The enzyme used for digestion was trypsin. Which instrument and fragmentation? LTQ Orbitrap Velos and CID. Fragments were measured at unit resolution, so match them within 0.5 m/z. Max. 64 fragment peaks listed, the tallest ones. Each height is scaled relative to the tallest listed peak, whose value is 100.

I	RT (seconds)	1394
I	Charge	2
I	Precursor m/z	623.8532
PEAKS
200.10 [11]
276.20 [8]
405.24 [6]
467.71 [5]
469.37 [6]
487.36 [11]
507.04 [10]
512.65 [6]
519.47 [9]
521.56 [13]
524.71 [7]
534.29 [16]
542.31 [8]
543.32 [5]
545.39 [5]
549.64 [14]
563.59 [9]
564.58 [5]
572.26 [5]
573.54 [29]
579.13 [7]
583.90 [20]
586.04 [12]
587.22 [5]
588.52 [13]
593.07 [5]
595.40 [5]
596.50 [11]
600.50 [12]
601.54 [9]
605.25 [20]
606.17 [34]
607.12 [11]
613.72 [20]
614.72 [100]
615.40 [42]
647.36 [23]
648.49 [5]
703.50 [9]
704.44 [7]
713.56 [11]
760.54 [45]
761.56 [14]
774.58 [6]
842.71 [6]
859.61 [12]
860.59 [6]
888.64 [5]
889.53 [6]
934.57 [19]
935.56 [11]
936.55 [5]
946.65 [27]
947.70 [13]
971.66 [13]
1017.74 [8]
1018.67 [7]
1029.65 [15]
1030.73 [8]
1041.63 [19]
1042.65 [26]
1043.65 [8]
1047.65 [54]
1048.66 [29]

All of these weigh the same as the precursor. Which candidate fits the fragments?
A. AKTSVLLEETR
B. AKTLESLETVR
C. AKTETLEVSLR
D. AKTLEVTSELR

A. Ion matches (b and y): 16 for A, 8 for B, 5 for C and 8 for D.

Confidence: 99%
Fragment ions:
- y2, 276.20
- y3, 405.24
- y4, 534.29
- y5, 647.36
- y6, 760.54
- y7, 859.61
- y8, 946.65
- y9, 1047.65
- y10(2+), 588.52
- b2, 200.10
- b5, 487.36
- b6, 600.50
- b7, 713.56
- b9, 971.66
- y9-H2O, 1029.65
- b5-H2O, 469.37
- precursor-H2O(2+), 614.72
- y5 M+1, 648.49
- y6 M+1, 761.56
- y7 M+1, 860.59
- y8 M+1, 947.70
- y9 M+1, 1048.66